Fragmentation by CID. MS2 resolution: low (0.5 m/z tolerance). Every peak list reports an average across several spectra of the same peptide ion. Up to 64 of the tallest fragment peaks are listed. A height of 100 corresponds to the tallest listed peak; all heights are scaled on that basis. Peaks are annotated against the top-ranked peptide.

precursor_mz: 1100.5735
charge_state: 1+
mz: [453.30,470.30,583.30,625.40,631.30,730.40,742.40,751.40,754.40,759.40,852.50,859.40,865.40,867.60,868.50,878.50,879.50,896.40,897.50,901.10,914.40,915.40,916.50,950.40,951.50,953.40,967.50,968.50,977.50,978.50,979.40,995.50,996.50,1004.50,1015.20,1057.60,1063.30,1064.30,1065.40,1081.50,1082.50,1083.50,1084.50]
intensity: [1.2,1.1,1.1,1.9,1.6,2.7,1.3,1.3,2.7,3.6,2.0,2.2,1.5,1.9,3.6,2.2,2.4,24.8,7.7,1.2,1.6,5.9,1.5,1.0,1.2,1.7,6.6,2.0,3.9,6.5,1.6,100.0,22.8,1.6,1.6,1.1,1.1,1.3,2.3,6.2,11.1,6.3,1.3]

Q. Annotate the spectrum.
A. 730.40 is y6 | 759.40 is b6 | 859.40 is y7 | 878.50 is b7-H2O | 896.40 is b7 | 897.50 is b7 M+1 | 977.50 is b8-H2O | 995.50 is b8 | 996.50 is b8 M+1 | 1082.50 is precursor-H2O

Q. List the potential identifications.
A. LQEFLQHVS
Match probability: 99%
Not ruled out: none found

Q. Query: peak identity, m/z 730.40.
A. Peak m/z 730.40 -> y6: the last 6 residues (FLQHVS), charge 1+.